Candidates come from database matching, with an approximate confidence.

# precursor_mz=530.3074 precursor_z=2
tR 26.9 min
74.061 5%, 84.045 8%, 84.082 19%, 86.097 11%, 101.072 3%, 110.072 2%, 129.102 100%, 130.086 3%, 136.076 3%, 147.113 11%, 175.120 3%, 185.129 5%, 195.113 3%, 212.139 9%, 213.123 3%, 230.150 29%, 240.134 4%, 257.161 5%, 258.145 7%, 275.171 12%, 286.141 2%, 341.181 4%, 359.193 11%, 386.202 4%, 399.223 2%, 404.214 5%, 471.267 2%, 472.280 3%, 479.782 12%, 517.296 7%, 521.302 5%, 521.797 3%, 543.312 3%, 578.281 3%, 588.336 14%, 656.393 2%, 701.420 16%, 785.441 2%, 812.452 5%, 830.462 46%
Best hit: TKELALEQK (0.99)
Mods: none | Formula: C46H82N12O16 | Precursor error: +2.9 ppm | Bonds covered: 8 of 8 | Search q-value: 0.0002 | Protein's organism: Pristionchus pacificus | Measured neutral mass: 1058.600 Da
Fragment matches: [(129.10, "y1-H2O"), (830.46, "y7"), (230.15, "b2"), (84.08, "immonium K-NH3"), (701.42, "y6"), (588.34, "y5"), (275.17, "y2"), (479.78, "y8++"), (359.19, "b3"), (147.11, "y1"), (86.10, "immonium L/I"), (212.14, "b2-H2O"), (84.05, "immonium E-H2O"), (258.15, "y2-NH3"), (517.30, "y4"), (185.13, "internal-LA"), (404.21, "y3"), (812.45, "y7-H2O"), (521.30, "parent-H2O++"), (257.16, "y2-H2O"), (74.06, "a1"), (386.20, "y3-H2O"), (341.18, "b3-H2O"), (130.09, "y1-NH3"), (521.80, "parent-NH3++"), (213.12, "b2-NH3"), (472.28, "b4"), (101.07, "immonium Q"), (543.31, "b5"), (471.27, "y8-NH3++"), (785.44, "b7"), (656.39, "b6")]

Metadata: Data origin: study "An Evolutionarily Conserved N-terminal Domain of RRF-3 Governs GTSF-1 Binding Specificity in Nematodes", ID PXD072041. Organisms in this study: Caenorhabditis briggsae and Pristionchus pacificus. Gravid adult lysate immunoprecipitation; short SDS-PAGE run, in-gel trypsin digestion, StageTip desalting; nano-LC C18 94 min gradient on Q Exactive Plus, top 10 data-dependent acquisition, label-free quantification with MaxQuant. Conditions of this sample: material: whole animals (gravid adults); genotype: wild type; treatment: IgG control (rabbit IgG); time: adult; extract: immunoprecipitation. Cleavage enzyme: trypsin. Acquisition: HCD on Q Exactive Plus.